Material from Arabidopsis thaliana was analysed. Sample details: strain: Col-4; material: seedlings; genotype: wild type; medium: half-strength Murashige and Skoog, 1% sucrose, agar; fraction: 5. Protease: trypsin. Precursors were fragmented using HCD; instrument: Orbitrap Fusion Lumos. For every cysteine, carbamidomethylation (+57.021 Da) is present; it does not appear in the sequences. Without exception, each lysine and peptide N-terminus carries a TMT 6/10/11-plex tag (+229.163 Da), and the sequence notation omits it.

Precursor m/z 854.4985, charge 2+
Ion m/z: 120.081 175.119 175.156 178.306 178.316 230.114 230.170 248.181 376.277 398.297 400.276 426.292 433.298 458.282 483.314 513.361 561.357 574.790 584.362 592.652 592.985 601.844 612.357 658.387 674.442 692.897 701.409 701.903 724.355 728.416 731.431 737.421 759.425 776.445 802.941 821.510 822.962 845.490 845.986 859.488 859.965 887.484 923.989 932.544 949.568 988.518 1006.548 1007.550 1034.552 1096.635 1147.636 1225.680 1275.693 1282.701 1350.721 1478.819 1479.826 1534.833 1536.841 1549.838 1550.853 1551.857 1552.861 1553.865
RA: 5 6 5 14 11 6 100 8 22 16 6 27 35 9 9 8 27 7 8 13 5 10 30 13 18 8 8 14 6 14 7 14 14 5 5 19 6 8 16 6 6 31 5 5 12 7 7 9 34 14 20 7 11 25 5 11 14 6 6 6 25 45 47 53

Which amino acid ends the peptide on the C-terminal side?
The residue is lysine (K).

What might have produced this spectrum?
{"PVGEFQFIQGK": "99%"}

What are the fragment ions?
ion	m/z
imm(F)	120.081
tag ion	230.170
y1	376.277
a2	398.297
b2	426.292
y2	433.298
b3	483.314
y3	561.357
a4	584.362
b4	612.357
y4	674.442
a5	731.431
b5	759.425
y5	821.510
precursor-H2O^2+	845.490
precursor-NH3^2+	845.986
a6	859.488
b6	887.484
y6-NH3	932.544
y6	949.568
b7	1034.552
y7	1096.635
b8	1147.636
y8	1225.680
b9	1275.693
y9	1282.701